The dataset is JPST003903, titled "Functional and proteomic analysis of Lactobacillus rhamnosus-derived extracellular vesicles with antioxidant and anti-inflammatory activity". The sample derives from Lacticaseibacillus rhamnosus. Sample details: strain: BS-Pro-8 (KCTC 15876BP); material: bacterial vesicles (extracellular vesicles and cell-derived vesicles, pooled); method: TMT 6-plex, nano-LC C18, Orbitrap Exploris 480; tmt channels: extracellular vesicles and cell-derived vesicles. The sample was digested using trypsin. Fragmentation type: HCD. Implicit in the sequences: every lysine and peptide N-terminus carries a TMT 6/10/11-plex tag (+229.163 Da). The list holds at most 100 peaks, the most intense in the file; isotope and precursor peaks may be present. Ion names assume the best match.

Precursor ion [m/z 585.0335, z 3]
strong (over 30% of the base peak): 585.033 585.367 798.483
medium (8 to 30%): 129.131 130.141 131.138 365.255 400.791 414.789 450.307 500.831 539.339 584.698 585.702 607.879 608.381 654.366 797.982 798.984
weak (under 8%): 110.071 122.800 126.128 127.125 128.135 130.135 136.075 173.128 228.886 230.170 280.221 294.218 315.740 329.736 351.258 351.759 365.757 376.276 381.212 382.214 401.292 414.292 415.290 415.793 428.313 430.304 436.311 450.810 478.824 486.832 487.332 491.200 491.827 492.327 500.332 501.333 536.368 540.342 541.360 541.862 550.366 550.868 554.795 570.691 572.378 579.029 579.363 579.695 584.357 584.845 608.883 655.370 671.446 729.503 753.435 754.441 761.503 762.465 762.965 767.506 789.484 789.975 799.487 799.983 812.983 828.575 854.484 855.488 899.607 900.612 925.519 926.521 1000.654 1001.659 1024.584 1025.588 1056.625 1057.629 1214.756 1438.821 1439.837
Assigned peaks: y1 +K (376.276), y2 +Y (539.339), y3 +D (654.366), y4 +V (753.435), y5 +T (854.484), y6 +A (925.519), y7 +V (1024.584), b1^2+ +K (294.218), b2^2+ +A (329.736), b3 +A (729.503), b3^2+ (365.255), b4 +V (828.575), b4^2+ (414.789), b5 +A (899.607), b5^2+ (450.307), b6 +T (1000.654), b6^2+ (500.831), b7^2+ +V (550.366), b8 +D (1214.756), b8^2+ (607.879), b6-H2O^2+ (491.827), b7-H2O^2+ (541.360), precursor-H2O^3+ (579.029), precursor^3+ (585.033), imm Y (136.075), whole tag (230.170), reporter (126.128), reporter (127.125), reporter (128.135), reporter (129.131), reporter (130.135), reporter (130.141), reporter (131.138), b3^2+ isotope (365.757), b4^2+ isotope (415.290), b4^2+ 2nd isotope (415.793), b5^2+ isotope (450.810), b6-H2O^2+ isotope (492.327), b6^2+ isotope (501.333), y2 isotope (540.342), b7-H2O^2+ isotope (541.862), b7^2+ isotope (550.868), precursor-H2O^3+ isotope (579.363), precursor-H2O^3+ 2nd isotope (579.695), precursor^3+ isotope (585.367), precursor^3+ 2nd isotope (585.702), b8^2+ isotope (608.381), b8^2+ 2nd isotope (608.883), y3 isotope (655.370), y4 isotope (754.441), y5 isotope (855.488), b5 isotope (900.612), y6 isotope (926.521), b6 isotope (1001.659), y7 isotope (1025.588)
Candidate: KAAVATVDYK, probability 99%
Formula: C72[13C]12H140N15[15N]3O21 | Calculated monoisotopic mass: 1752.0754 Da | Matched intensity: 78% | Observed mass: 1752.079 Da